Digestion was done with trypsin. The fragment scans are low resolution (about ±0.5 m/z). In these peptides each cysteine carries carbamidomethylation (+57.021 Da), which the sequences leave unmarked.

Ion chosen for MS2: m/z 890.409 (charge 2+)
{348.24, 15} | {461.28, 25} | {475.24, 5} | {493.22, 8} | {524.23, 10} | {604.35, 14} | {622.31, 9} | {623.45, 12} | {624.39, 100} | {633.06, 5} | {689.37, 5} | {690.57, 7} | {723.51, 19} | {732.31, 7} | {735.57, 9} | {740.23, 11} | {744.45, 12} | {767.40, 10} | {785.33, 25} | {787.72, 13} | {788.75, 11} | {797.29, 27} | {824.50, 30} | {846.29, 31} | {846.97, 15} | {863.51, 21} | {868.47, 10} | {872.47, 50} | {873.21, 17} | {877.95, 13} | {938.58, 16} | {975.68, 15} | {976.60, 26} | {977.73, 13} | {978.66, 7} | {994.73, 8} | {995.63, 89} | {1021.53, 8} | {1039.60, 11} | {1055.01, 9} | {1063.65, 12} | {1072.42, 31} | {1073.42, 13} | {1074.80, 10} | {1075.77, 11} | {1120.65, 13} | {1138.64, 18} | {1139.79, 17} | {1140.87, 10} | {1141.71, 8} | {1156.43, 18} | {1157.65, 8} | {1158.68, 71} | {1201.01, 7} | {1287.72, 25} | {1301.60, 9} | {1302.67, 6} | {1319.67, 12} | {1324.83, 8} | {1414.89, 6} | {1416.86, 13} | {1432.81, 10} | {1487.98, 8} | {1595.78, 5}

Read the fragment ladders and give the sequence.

With m/z 890.409 and charge 2+, the precursor has a neutral mass of 1778.803 Da.

y series, read from the C-terminus, starting from water plus a proton (19.018):
y 348.24: +329.22 = unidentified residues
y 461.28: +113.04 = L/I
y 624.39: +163.11 = Y
y 723.51: +99.12 = V
y 824.50: +100.99 = T
y 938.58: +114.08 = N
y 995.63: +57.05 = G
y 1158.68: +163.05 = Y
y 1287.72: +129.04 = E
y 1416.86: +129.14 = E
Step from the last y ion to MH+: 362.95 = unidentified residues

Stepping through the b ions from the N-terminus, beginning from a proton (1.007):
b 493.22: +492.21 = unidentified residues
b 622.31: +129.09 = E
b 785.33: +163.02 = Y
b 1156.43: +371.10 = unidentified residues
b 1319.67: +163.24 = Y
b 1432.81: +113.14 = L/I
b 1595.78: +162.97 = Y
Taking water and the last b ion from MH+ leaves 166.02 = unidentified residues

These steps get as far as [362.95]EEYGNTVYLY[166.02], leaving the gaps open. L stands for leucine or isoleucine, which have the same mass.

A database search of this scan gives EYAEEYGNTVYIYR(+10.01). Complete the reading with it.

362.95: EYA, 363.143 by calculation
166.02: R(+10.01), 166.109 by calculation
The peptide's calculated mass is 1778.803 Da.

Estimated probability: 99%
Ions assigned:
  348.24 y2
  461.28 y3
  624.39 y4
  723.51 y5
  824.50 y6
  938.58 y7
  995.63 y8
  1158.68 y9
  1287.72 y10
  1416.86 y11
  744.45 y12^2
  493.22 b4
  622.31 b5
  785.33 b6
  1156.43 b10
  1319.67 b11
  1432.81 b12
  1595.78 b13
  735.57 y12-H2O^2
  475.24 b4-H2O
  604.35 b5-H2O
  767.40 b6-H2O
  1301.60 b11-H2O